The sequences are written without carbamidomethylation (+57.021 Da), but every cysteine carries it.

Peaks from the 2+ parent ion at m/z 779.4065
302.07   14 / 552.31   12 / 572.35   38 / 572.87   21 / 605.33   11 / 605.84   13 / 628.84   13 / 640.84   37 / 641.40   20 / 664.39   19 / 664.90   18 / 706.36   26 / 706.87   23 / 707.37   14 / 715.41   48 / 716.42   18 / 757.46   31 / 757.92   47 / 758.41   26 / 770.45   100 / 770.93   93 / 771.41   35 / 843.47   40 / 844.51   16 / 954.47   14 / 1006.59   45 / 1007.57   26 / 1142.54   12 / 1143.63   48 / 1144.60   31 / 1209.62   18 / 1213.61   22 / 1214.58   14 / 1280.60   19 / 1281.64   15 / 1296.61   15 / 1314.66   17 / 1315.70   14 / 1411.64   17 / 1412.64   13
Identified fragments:
715.41 y6
843.47 y7 +Q
1006.59 y8 +Y
1143.63 y9 +H
572.35 y9++
628.84 y10++ +I
664.39 y11++ +A
302.07 b3 +TEA
552.31 b5 +IH
1142.54 b9
1213.61 b10 +A
1314.66 b11 +T
1411.64 b12 +P
706.36 b12++
1296.61 b11-H2O
770.45 prec-H2O++
716.42 y6 isotope
844.51 y7 isotope
1007.57 y8 isotope
1144.60 y9 isotope
1214.58 b10 isotope
1315.70 b11 isotope
1412.64 b12 isotope
What it could be:
1. TEAIHYQWLATPK - 99%
Modified residues: none | Chemical formula: C73H108N18O20 | Calculated mass: 1556.7987 Da | Precursor error: -0.2 ppm | Intensity explained: 58% | Bond coverage: 10 of 12 | Protein: SoxXA-binding protein SoxK (BAE27_08815, A0A1E7YM48) | Location: 42-54 | Stretches of unproven order: T1-E2, W8-L9

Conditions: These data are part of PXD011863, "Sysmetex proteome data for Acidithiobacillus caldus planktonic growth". This one is from Acidithiobacillus caldus. Experimental condition: material: planktonic cells. enzyme=trypsin. Instrument for these spectra: LTQ Orbitrap Elite. Low-resolution MS/MS; allow 0.5 m/z on fragment masses.